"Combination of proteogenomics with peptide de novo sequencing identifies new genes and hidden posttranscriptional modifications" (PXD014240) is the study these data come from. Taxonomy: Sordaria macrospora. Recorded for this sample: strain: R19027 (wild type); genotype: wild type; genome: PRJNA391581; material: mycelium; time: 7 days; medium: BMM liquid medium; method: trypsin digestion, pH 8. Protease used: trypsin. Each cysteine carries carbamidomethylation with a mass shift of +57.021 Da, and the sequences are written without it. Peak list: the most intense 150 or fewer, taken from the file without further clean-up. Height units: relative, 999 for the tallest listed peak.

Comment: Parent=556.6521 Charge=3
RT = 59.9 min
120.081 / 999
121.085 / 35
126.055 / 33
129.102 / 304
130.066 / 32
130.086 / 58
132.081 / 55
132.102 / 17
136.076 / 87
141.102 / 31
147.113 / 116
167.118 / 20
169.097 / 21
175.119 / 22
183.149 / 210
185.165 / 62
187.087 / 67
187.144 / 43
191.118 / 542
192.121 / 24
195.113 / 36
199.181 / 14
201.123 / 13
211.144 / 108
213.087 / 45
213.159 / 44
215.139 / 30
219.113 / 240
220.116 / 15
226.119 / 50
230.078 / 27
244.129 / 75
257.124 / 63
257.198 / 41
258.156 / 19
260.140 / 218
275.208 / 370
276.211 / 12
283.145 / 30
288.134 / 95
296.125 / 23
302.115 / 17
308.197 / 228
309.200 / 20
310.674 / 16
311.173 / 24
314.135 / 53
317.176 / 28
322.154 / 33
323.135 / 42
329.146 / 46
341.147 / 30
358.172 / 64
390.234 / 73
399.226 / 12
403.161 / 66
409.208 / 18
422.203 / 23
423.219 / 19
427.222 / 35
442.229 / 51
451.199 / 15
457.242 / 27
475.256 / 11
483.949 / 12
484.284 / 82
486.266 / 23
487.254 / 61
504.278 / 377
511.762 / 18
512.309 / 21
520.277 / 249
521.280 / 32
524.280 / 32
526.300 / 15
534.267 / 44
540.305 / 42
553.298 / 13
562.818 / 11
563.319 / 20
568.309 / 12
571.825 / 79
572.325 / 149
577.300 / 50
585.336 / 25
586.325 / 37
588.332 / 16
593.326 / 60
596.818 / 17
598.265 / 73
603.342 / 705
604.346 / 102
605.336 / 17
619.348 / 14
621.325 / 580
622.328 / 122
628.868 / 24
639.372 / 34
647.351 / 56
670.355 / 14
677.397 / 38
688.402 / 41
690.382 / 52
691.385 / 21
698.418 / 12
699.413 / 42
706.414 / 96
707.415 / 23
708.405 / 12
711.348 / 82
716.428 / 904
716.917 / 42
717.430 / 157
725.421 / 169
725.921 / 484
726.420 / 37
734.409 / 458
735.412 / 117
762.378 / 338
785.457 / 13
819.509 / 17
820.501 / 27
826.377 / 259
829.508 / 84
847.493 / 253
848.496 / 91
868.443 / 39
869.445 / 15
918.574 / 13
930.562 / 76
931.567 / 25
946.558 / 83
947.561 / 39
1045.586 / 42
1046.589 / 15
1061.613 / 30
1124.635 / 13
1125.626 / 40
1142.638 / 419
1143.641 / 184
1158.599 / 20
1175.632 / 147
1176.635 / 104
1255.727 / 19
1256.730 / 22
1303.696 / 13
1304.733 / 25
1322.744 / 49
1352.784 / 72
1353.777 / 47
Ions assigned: y1 +K = 147.113; y2 +K = 275.208; y3 +D = 390.234; y4 +N = 504.278; y5 +V = 603.342; y6 +L = 716.428; y7 +I = 829.508; y8 +T = 930.562; y9 +D = 1045.586; y10 +P = 1142.638; y10++ = 571.825; y11 +L = 1255.727; y12 +P = 1352.784; y13++ +P = 725.421; y13+++ = 483.949; b2 +FA = 219.113; b5 +PPL = 526.300; y1-H2O = 129.102; y1-NH3 = 130.086; y2-H2O = 257.198; y4-H2O = 486.266; y4-NH3 = 487.254; y4-NH3++ = 244.129; y5-H2O = 585.336; y5-NH3 = 586.325; y6-H2O = 698.418; y6-NH3 = 699.413; y10-H2O = 1124.635; y10-NH3 = 1125.626; y10-H2O++ = 562.818; y10-NH3++ = 563.319; b6-H2O = 605.336; a2 = 191.118; int. AP-CO = 141.102; int. PP-CO = 167.118; int. AP = 169.097; int. PL-CO = 183.149; int. LV-CO = 185.165; int. TI-CO = 187.144; int. PP = 195.113; int. PL = 211.144; int. PD = 213.087; int. LV = 213.159; int. TI = 215.139; int. ND = 230.078; int. PDT-H2O = 296.125; int. PPL = 308.197; int. PDT = 314.135; int. VND = 329.146; int. NDK = 358.172; int. LPDT = 427.222; int. LVND = 442.229; int. VNDK = 457.242; int. PPLPD = 520.277; int. PDTIL = 540.305; int. PPLPDT = 621.325; int. PDTILV = 639.372; Imm-F = 120.081; Imm-F M+1 = 121.085; a2 M+1 = 192.121; b2 M+1 = 220.116; y2 M+1 = 276.211; int. PPL M+1 = 309.200; int. PPLPD M+1 = 521.280; y5 M+1 = 604.346; int. PPLPDT M+1 = 622.328; y6 M+1 = 717.430; y8 M+1 = 931.567; y9 M+1 = 1046.589; y10 M+1 = 1143.641; y11 M+1 = 1256.730; y12 M+1 = 1353.777
Best match: FAPPLPDTILVNDKK (confidence 99%)
Modified residues: none
Monoisotopic mass: 1666.9294 Da
Precursor error: +3.0 ppm
Intensity explained: 65%
Bond coverage: 13 of 14
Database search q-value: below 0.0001
From protein: Multicopper oxidase (SMACR_02760, A0A8S8ZI09)
Species: Sordaria macrospora
Measured neutral mass: 1666.934 Da
Residues the ladder does not order: F1-A2
Further peaks fit a co-eluting peptide: TWDLFEM(+15.99)R, 2+, precursor 557.26. Ions: y1 = 175.119; b2 = 288.134; y2 = 322.154; b3 = 403.161; y3 = 451.199; y4 = 598.265; y5 = 711.348; y6 = 826.377